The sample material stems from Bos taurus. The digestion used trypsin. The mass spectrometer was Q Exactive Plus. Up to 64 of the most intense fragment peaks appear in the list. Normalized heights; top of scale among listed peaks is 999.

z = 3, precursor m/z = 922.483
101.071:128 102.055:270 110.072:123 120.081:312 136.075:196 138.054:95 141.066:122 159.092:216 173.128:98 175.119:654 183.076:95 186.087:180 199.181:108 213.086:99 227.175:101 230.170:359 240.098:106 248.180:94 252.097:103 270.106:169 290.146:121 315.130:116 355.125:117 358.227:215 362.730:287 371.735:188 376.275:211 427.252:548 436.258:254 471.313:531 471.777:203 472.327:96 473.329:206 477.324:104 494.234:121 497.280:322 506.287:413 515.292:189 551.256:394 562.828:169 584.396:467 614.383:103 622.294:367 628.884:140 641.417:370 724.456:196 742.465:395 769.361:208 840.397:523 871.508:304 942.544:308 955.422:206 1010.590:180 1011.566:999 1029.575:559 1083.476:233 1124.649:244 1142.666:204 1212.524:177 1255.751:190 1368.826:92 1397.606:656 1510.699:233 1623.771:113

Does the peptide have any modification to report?
Yes. Modification entry: a TMT 6/10/11-plex tag on the N-terminus.

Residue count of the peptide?
Length: 25 residues.

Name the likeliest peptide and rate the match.
[TMT6plex]-GAILGTEASIILGQEQDAFAGGFDR [0.99]

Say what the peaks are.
[(1011.566, "b9-H2O"), (1397.606, "y13"), (175.119, "y1"), (1029.575, "b9"), (471.313, "b3"), (840.397, "y8"), (584.396, "b4"), (742.465, "b6"), (551.256, "y5"), (641.417, "b5"), (622.294, "y6"), (230.170, "intact tag"), (120.081, "F immonium"), (942.544, "b8"), (871.508, "b7"), (102.055, "E immonium"), (1124.649, "b10-H2O"), (1510.699, "y14"), (1083.476, "y10"), (358.227, "b2"), (769.361, "y7"), (955.422, "y9"), (1142.666, "b10"), (724.456, "b6-H2O"), (1255.751, "b11"), (186.087, "internal GQ"), (1212.524, "y11"), (101.071, "Q immonium"), (290.146, "y2"), (494.234, "y4"), (315.130, "internal GQE"), (1623.771, "y15"), (199.181, "internal IL-CO"), (227.175, "internal IL"), (1368.826, "b12")]

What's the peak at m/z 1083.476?
m/z 1083.476 is y10: the last 10 residues (QDAFAGGFDR), charge 1+.

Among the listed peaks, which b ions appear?
b2, b3, b4, b5, b6, b7, b8, b9, b10, b11 and b12.

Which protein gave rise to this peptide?
Pentraxin family member (CRP, C4T8B4), residues 143 to 167.